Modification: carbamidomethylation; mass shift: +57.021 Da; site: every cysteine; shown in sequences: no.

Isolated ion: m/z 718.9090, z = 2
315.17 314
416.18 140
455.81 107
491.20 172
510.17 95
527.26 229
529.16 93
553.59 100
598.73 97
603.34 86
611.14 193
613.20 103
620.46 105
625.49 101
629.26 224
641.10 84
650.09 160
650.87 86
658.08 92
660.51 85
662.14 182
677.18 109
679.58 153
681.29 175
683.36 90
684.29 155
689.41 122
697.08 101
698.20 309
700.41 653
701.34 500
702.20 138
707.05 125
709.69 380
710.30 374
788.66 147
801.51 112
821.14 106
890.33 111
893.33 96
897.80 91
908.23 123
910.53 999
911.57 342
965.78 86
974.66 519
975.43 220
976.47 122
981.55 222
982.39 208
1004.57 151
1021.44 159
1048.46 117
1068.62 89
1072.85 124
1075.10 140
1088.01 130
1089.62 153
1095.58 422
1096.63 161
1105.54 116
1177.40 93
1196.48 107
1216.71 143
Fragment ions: 315.17 -> y3 | 416.18 -> y4 | 529.16 -> y5 | 910.53 -> y9 | 455.81 -> y9^2 | 981.55 -> y10 | 1095.58 -> y11 | 527.26 -> b5 | 510.17 -> b5-NH3 | 1004.57 -> b10-NH3 | 1105.54 -> b11-NH3 | 709.69 -> p-H2O^2 | 911.57 -> y9 13C | 1096.63 -> y11 13C
Sequence: ELVNAPANVLTPAK, 90%
Mods: none | Molecular formula: C64H109N17O20 | Theoretical neutral mass: 1435.8035 Da | Share of listed intensity explained: 32% | Species: Ceratopteris richardii | Precursor neutral mass: 1435.803 Da | Order not fixed by the main ion series: E1-V3, P6-V9, P12-K14

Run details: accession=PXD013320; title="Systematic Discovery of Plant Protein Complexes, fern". The material is from Ceratopteris richardii. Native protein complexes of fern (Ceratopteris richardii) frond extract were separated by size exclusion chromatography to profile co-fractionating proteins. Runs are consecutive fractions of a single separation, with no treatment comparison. Experimental condition: run type: fraction series; material: frond extract; extract: native extract, size exclusion chromatography. The proteins were cleaved with trypsin. These spectra were measured on Orbitrap Fusion. Low-resolution MS/MS; allow 0.5 m/z on fragment masses.